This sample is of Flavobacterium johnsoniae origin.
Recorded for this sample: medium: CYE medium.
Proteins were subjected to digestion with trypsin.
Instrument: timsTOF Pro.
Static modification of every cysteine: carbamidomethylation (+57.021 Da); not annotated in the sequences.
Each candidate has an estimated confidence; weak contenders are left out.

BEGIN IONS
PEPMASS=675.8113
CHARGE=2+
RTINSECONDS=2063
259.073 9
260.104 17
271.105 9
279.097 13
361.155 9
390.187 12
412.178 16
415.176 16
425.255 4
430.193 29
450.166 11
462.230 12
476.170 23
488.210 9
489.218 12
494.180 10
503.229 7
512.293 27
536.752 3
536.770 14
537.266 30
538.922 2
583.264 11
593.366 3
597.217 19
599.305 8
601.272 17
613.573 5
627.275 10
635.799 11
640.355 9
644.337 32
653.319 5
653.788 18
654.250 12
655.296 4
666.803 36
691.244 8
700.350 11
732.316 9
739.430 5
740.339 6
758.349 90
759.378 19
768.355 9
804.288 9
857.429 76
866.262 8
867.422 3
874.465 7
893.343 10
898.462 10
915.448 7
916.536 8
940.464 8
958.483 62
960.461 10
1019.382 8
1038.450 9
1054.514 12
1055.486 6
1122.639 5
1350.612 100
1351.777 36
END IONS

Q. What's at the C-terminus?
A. Residue: arginine (R).

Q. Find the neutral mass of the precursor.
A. Mass (neutral) 1349.608 Da, computed as (m/z − 1.00728) × 2.

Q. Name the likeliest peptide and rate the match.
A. DYNTVDMSHIR (99%)

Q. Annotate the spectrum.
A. 1350.612 = precursor; 758.349 = y6; 857.429 = y7; 958.483 = y8; 666.803 = precursor-H2O²⁺; 430.193 = int NTVD; 512.293 = y4; 476.170 = b4-H2O; 536.770 = y9²⁺; 279.097 = b2; 1054.514 = y9-H2O; 494.180 = b4; 691.244 = b6-NH3; 940.464 = y8-H2O; 740.339 = y6-H2O; 1055.486 = y9-NH3; 425.255 = y3

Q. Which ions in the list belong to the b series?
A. b2 and b4.

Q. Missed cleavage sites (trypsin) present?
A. Missed sites: 0.